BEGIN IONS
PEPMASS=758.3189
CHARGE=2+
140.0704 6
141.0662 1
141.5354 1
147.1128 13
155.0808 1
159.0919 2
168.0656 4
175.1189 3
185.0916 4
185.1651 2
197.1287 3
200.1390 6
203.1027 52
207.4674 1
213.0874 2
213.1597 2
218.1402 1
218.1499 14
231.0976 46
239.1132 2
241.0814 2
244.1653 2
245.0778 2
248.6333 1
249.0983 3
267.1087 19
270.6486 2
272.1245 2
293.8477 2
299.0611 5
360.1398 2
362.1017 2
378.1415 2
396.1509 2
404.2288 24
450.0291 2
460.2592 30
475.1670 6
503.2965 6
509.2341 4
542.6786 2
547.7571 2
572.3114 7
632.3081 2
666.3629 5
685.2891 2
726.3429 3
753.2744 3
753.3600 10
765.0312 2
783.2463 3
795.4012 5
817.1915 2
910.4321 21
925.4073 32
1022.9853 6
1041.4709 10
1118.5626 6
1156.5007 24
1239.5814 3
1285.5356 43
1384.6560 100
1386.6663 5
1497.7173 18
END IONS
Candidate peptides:
1. TEEDMDEYVWAK: 0.99
Modifications: none | Chemical formula: C66H94N14O25S | Precursor error: -0.2 ppm | Intensity explained: 47% | Protein: Small ribosomal subunit protein mS35 (Mrps35, Q8BJZ4) | Residues: 241-252 | Taxon: Mus musculus | Residues the ladder does not order: T1-E2
Matched peaks: y1 = 147.11, imm(W) = 159.09, y2-18 = 200.14, a2 = 203.10, b2-18 = 213.09, y2 = 218.15, b2 = 231.10, internal-ED = 245.08, b3 = 360.14, internal-DMD = 362.10, y3 = 404.23, b4 = 475.17, y4 = 503.30, y5 = 666.36, y6 = 795.40, y7 = 910.43, y8 = 1041.47, y9 = 1156.50, y10 = 1285.54

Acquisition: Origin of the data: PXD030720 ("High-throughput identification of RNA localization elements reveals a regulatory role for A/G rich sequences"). Sample: Mus musculus. The sample: material: RNA pull-down eluate from differentiated neuronal cell lysate; extract: desthiobiotinylated RNA affinity purification. The digest was prepared with trypsin. Instrument | Q Exactive HF. Multiply charged fragments may be listed at their singly charged m/z, since the data were charge-deconvoluted.